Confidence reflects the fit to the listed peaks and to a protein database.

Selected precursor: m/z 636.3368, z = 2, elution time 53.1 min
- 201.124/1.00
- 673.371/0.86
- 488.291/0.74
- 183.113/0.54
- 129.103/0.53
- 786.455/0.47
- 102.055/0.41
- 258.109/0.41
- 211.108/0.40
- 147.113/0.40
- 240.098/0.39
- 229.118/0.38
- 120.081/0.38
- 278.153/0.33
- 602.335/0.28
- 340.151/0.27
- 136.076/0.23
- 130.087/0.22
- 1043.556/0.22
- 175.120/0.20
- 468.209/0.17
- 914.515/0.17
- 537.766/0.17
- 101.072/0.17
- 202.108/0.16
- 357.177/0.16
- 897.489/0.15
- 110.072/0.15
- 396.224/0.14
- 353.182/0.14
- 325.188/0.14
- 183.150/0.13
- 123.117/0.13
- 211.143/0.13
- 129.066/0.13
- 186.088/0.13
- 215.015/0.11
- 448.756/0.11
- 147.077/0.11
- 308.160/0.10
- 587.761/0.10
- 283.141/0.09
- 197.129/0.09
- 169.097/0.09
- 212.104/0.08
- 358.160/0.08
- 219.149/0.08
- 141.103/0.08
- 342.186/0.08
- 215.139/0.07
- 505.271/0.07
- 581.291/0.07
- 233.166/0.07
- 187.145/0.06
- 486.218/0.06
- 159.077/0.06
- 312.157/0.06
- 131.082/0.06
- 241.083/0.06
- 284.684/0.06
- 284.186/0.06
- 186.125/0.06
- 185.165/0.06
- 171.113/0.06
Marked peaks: 147.113 [y1], 278.153 [y2], 488.291 [y4], 602.335 [y5], 673.371 [y6], 786.455 [y7], 914.515 [y8], 1043.556 [y9], 229.118 [b2], 358.160 [b3], 486.218 [b4], 129.103 [y1-H2O], 130.087 [y1-NH3], 897.489 [y8-NH3], 211.108 [b2-H2O], 340.151 [b3-H2O], 468.209 [b4-H2O], 581.291 [b5-H2O], 102.055 [a1], 201.124 [a2], 183.150 [internal PI-CO], 186.088 [internal AN], 211.143 [internal PI], 212.104 [internal NP], 240.098 [internal EQ-H2O], 258.109 [internal EQ], 283.141 [internal ANP], 325.188 [internal NPI], 342.186 [internal PIM], 357.177 [internal VEQ], 396.224 [internal IANP], 101.072 [imm Q]
Suggested sequence: EVEQIANPIMK
Assignment confidence: 99%
Precursor error: -0.1 ppm
Share of listed intensity explained: 70%
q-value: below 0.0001
Protein: Molecular chaperones GRP78/BiP/KAR2, HSP70 superfamily (HSP, D7FQC8)
Neutral mass: 1270.659 Da
Order not shown by the fragments: E1-V2, P8-I9

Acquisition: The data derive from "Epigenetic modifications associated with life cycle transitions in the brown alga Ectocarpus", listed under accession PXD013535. In terms of species, the sample is from Ectocarpus siliculosus. Experimental condition: strain: Ec32; material: histones from isolated nuclei; extract: acid-extracted histones, SDS-PAGE gel band, protease digest. Protease used: trypsin. The measurements used Q Exactive HF-X as the mass spectrometer and HCD for fragmentation.